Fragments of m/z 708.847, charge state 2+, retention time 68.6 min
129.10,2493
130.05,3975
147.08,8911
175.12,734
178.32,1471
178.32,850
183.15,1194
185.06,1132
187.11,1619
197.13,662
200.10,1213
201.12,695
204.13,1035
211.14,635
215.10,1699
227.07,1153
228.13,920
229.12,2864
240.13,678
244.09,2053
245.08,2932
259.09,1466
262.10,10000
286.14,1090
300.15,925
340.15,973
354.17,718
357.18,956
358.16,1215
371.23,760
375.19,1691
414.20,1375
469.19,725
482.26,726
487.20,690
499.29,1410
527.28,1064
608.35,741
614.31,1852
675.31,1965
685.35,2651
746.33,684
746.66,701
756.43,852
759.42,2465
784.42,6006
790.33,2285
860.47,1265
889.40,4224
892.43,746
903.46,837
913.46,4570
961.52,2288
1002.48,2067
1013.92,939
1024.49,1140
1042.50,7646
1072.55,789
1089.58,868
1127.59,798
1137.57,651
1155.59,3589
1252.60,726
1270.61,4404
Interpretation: KELQDAVEELDQ
Confidence in the match: confident
Monoisotopic mass: 1415.6780 Da
Explained intensity: 65%
Cleavages seen: 9 of 11
Measured neutral mass: 1415.679 Da
Ions assigned: 147.08 (y1) | 262.10 (y2) | 375.19 (y3) | 371.23 (b3) | 499.29 (b4) | 614.31 (b5) | 685.35 (b6) | 784.42 (b7) | 913.46 (b8) | 1042.50 (b9) | 1155.59 (b10) | 1270.61 (b11) | 130.05 (y1-17) | 244.09 (y2-18) | 245.08 (y2-17) | 357.18 (y3-18) | 358.16 (y3-17) | 487.20 (y4-17) | 240.13 (b2-18) | 482.26 (b4-17) | 1024.49 (b9-18) | 1137.57 (b10-18) | 1252.60 (b11-18) | 756.43 (a7) | 1127.59 (a10) | 201.12 (internal VE-28) | 229.12 (internal VE) | 259.09 (internal EE) | 286.14 (internal DAV) | 300.15 (internal AVE) | 414.20 (internal QDAV)

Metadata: Conditions of this sample: organism: Homo sapiens; method: Orbitrap Fusion Lumos, trypsin digest, EThcD. The digest was prepared with trypsin. How were the ions fragmented? By HCD.